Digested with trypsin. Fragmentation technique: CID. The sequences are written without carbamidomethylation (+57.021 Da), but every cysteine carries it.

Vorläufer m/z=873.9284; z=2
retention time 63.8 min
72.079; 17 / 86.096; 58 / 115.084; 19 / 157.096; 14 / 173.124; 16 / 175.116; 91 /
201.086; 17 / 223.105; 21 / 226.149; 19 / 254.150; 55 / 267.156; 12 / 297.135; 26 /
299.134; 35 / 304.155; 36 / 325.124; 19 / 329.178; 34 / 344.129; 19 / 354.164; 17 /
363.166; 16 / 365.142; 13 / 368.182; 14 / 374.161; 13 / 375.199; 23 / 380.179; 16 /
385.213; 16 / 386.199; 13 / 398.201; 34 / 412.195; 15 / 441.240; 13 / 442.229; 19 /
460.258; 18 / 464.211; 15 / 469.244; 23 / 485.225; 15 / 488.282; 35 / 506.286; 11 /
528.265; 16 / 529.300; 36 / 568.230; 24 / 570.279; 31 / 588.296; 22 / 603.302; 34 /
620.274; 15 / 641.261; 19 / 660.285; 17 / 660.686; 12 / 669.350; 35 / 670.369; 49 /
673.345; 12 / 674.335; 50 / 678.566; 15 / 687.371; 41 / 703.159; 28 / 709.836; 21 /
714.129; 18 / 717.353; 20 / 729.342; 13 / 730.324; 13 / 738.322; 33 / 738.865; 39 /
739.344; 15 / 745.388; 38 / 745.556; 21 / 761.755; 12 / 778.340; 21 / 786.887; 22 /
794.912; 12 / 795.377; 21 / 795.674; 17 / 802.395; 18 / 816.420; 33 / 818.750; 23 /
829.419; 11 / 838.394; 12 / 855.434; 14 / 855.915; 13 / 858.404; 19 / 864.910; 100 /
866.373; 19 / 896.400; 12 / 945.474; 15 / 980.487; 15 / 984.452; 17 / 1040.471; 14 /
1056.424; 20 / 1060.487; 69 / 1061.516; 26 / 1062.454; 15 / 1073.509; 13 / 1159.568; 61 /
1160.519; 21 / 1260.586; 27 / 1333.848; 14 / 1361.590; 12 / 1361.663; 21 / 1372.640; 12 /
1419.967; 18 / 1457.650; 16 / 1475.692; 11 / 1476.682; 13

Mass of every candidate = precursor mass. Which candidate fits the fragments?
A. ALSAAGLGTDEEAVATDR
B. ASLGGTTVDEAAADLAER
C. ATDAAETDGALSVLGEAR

The answer is B, ASLGGTTVDEAAADLAER. Matched ions (b and y): 3 for A, 22 for B and 5 for C.

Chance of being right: 99%
Interpreted peaks: 72.079 [imm V], 86.096 [imm L/I], 175.116 [y1], 201.086 [internal EA], 254.150 [b3-H2O], 329.178 [b4], 375.199 [y3], 386.199 [b5], 469.244 [b6-H2O], 488.282 [y4], 570.279 [b7-H2O], 588.296 [b7], 603.302 [y5], 669.350 [b8-H2O], 674.335 [y6], 687.371 [b8], 709.836 [y14++], 729.342 [y15-H2O++], 745.388 [y7], 802.395 [b9], 816.420 [y8], 829.419 [y17-H2O++], 838.394 [y17++], 864.910 [prec-H2O++], 945.474 [y9], 984.452 [b11-H2O], 1060.487 [y10], 1073.509 [b12], 1159.568 [y11], 1260.586 [y12], 1361.663 [y13], 1372.640 [b15], 1475.692 [y15]